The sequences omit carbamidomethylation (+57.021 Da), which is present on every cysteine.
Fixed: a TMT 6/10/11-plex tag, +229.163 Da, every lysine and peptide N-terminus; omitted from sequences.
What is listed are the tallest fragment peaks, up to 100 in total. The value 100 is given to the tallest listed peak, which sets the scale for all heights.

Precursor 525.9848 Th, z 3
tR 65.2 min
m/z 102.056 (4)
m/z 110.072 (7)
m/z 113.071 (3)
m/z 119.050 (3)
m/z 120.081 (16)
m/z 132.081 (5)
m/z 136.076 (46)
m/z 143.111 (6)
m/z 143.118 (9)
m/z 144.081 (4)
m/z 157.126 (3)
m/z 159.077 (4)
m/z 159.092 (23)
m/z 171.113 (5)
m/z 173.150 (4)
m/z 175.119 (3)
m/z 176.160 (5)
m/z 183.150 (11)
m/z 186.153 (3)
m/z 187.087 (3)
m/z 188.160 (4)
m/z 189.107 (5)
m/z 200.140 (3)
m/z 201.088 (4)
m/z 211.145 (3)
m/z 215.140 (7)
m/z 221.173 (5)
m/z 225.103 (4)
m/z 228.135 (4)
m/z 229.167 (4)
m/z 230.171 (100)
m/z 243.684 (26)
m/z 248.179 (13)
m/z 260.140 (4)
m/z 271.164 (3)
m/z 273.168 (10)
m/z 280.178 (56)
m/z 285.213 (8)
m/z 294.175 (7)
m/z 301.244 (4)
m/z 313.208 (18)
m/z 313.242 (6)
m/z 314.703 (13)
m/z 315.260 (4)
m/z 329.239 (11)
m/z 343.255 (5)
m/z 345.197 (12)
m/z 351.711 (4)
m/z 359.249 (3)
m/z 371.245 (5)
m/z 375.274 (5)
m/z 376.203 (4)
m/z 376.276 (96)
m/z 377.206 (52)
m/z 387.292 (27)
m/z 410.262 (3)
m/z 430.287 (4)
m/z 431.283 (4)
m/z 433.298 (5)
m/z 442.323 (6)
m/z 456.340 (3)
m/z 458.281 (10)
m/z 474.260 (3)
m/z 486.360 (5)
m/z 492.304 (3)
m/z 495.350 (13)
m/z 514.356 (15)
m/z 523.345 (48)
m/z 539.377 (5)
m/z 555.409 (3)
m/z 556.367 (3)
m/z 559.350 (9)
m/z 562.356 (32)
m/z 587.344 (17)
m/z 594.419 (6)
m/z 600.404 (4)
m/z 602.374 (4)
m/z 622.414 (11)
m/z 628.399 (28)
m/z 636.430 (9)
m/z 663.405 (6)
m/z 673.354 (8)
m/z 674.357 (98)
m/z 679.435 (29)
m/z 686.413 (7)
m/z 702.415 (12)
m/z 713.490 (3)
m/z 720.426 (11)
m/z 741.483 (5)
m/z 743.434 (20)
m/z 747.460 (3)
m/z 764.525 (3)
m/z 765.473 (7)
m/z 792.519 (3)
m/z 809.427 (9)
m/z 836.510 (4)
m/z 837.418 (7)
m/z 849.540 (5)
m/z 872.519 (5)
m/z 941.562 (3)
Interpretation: M(+15.99)PLVGLGTWK
Match probability: 50%
Alternative assignments: M(+15.99)PIVGLGTWK [50%]
I/L variants: identical fragment masses.
Labelled peaks, assuming the first: 230.171 (intact tag); 376.276 (y1+); 377.206 (b1+); 523.345 (b3-CH4SO+); 562.356 (y2+); 679.435 (b5-CH4SO+); 159.092 (immonium W); 743.434 (b5+); 587.344 (b3+); 702.415 (y4-H2O+); 622.414 (b4-CH4SO+); 720.426 (y4+); 273.168 (y2-NH3++); 559.350 (a3+); 686.413 (b4+); 663.405 (y3+); 872.519 (y6-H2O+); 849.540 (b7-CH4SO+); 351.711 (y4-H2O++); 228.135 (int(GLG)); 792.519 (b6-CH4SO+); 410.262 (b2-CH4SO+); 474.260 (b2+); 359.249 (y1-NH3+)

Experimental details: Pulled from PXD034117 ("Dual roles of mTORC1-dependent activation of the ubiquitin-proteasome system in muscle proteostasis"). Sample species: Mus musculus. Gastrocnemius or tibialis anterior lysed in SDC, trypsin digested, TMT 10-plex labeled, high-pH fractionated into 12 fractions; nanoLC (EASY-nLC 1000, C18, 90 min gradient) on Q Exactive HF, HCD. Conditions of this sample: material: skeletal muscle. Digestion enzyme: trypsin. Run on Q Exactive HF.